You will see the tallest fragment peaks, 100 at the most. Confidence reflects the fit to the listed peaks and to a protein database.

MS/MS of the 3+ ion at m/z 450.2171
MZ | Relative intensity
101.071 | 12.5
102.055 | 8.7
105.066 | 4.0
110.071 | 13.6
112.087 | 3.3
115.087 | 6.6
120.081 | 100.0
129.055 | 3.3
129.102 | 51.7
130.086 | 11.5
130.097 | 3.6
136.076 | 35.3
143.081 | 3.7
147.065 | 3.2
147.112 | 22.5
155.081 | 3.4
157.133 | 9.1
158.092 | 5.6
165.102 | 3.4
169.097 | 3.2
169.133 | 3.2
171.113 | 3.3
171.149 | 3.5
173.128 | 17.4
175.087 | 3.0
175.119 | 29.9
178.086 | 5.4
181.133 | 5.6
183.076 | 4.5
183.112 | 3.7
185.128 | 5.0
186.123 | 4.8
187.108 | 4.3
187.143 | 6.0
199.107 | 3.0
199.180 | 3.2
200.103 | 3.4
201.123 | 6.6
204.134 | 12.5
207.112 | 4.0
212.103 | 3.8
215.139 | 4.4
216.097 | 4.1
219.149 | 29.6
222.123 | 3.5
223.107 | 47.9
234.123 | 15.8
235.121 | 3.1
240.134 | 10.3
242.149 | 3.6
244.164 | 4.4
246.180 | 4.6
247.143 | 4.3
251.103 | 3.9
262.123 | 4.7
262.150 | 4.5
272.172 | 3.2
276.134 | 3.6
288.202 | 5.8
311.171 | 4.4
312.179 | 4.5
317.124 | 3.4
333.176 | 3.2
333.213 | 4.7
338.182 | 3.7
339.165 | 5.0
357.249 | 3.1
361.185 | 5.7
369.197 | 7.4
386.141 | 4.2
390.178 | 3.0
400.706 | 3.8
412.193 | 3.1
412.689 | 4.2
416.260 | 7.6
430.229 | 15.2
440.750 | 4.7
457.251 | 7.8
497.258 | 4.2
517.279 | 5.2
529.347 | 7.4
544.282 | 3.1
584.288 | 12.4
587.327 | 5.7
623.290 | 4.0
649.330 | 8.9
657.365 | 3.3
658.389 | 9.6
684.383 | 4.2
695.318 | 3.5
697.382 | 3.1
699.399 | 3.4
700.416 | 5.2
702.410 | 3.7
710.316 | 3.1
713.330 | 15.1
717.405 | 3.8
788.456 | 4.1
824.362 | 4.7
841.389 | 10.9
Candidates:
1. FVNFQESQGHR 99%
Molecular formula: C59H85N19O18
Calculated mass: 1347.6320 Da
Precursor error: -1.9 ppm
Share of listed intensity explained: 34%
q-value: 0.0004
Measured neutral mass: 1347.629 Da
Residues the ladder does not order: F1-V2
Annotation:
* 175.119 = y1
* 312.179 = y2
* 369.197 = y3
* 497.258 = y4
* 584.288 = y5
* 713.330 = y6
* 841.389 = y7
* 247.143 = b2
* 361.185 = b3
* 158.092 = y1-NH3
* 695.318 = y6-H2O
* 824.362 = y7-NH3
* 412.193 = y7-H2O(2+)
* 412.689 = y7-NH3(2+)
* 219.149 = a2
* 390.178 = NFQ internal
* 101.071 = Imm-Q
* 102.055 = Imm-E
* 110.071 = Imm-H
* 112.087 = Imm-R-NH3
* 120.081 = Imm-F

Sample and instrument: Organism: Drosophila melanogaster. Enzymatic digestion was performed using trypsin. The fragmentation method was HCD, and the measurements were made on Q Exactive.